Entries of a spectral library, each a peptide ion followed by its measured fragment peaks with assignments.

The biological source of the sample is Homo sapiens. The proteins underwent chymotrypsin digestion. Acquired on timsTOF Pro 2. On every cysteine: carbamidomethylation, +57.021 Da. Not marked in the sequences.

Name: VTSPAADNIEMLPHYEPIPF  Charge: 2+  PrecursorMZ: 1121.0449
[990.48,100] b18 2+ 13C
[977.97,93] y17 2+ 13C
[263.17,86]
[989.98,72] b18 2+
[977.47,55] y17 2+
[869.44,53] b9
[1020.99,42] y18 2+
[1112.53,38] y9
[999.49,31] y8
[975.99,23]
[288.19,19]
[737.37,18]
[527.30,17] b6
[1112.04,17] prec-H2O 2+
[1242.58,17] b12
[756.35,16] b8
[885.42,16]
[624.32,16] b7-H2O
[428.24,14]
[473.31,14]
[889.92,14]
[738.36,14] b8-H2O
[846.41,13]
[442.24,13]
[1245.58,12]
[601.29,12]
[998.46,12] b10
[474.29,11]
[1069.53,11]
[643.32,11]
[1113.55,11] y9 13C
[1000.48,11]
[760.76,11]
[866.93,10]
[1373.61,10] y11 13C
[935.40,10]
[877.39,9]
[594.30,9]
[1041.09,9]
[997.37,9]
[212.17,9]
[826.43,9]
[474.31,8]
[715.37,8]
[384.25,8]
[924.93,8] b17-NH3 2+
[1036.50,8]
[972.47,8]
[270.14,8] b3-H2O
[862.90,8]
[1130.52,8]
[1002.96,8]
[473.30,7]
[511.29,7]
[742.38,7]
[1022.47,7]
[709.38,7]
[850.44,7]
[376.25,7]
[525.26,7]
[528.32,7] b6 13C
[808.88,7]
[991.50,7]
[1095.04,7]
[1114.01,7]
[1130.48,7]
[745.36,7]
[902.44,7] y7
[583.39,7]
[603.34,7]
[1242.54,7]
[852.68,7]
[881.43,7]
[1012.48,7] y18-NH3 2+
[1372.61,7] y11
[527.25,6]
[902.46,6]
[874.53,6]
[510.30,6]
[669.35,6]
[875.92,6] b16-H2O 2+
[859.40,6]
[911.40,6]
[1277.59,6]
[609.36,6]
[881.41,6]
[910.70,6]
[981.99,6]
[996.04,6]
[1032.45,6]
[1104.02,6]
[457.27,6]
[640.26,6]
[642.34,6]
[723.33,6]
[770.38,6]
[884.93,6] b16 2+
[1099.52,6]
[236.16,5]
[264.18,5]
Conf.: secure, 99%

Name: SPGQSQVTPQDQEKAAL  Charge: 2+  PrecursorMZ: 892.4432
[894.48,100]
[827.40,44]
[785.39,40] b8
[684.34,38] b7
[999.50,30] y9
[883.44,23] prec-H2O 2+
[791.89,21] y15-NH3 2+
[402.30,20]
[818.39,17] b16-NH3 2+
[767.38,15] b8-H2O
[1100.54,15]
[791.39,14] b15 2+
[826.90,14] b16 2+
[777.39,12]
[894.94,10]
[774.86,9]
[800.91,8]
[951.76,8]
[849.43,7]
[938.10,7]
[961.94,7]
[659.38,7] y6
[783.39,6]
[902.47,6] y8
[813.41,6]
[966.77,6]
[868.42,6]
[1010.48,6] b10
[894.62,6]
[886.36,6]
[950.19,5]
[885.48,5]
[652.28,5]
[774.41,5] y7
[744.35,5]
[457.23,5] b5
[1066.60,5]
[758.39,5]
[464.26,5]
[871.14,5]
[283.10,5]
[283.16,5]
[598.27,5]
[797.39,5]
[884.96,5]
[971.86,5]
[829.89,4]
[886.46,4]
[811.88,4]
[719.41,4]
[789.29,4]
[871.51,4]
[882.93,4]
[894.55,4]
[1100.56,4] y10
[585.32,4]
[717.38,4]
[455.19,4]
[756.37,4] y7-H2O
[862.01,4]
[601.32,4]
[652.79,4]
[797.38,4]
[824.12,4]
[773.38,4]
[883.87,4]
[564.25,4]
[704.31,4]
[769.38,4]
[861.36,4]
[809.40,4]
[329.24,4]
[353.18,4]
[778.93,4]
[791.86,4]
[861.41,4]
[877.44,4]
[979.39,3]
[480.25,3]
[567.28,3] b6-H2O
[608.29,3]
[875.44,3]
[626.29,3]
[755.41,3]
[444.26,3]
[531.33,3] y5
[762.29,3]
[828.50,3]
[937.80,3]
[384.22,3]
[754.44,3]
[812.92,3]
[927.81,3]
[352.20,3]
[640.31,3]
[666.34,3] b7-H2O
[747.87,3]
[827.38,3]
[834.41,3]
[855.34,3]
Conf.: secure, 99%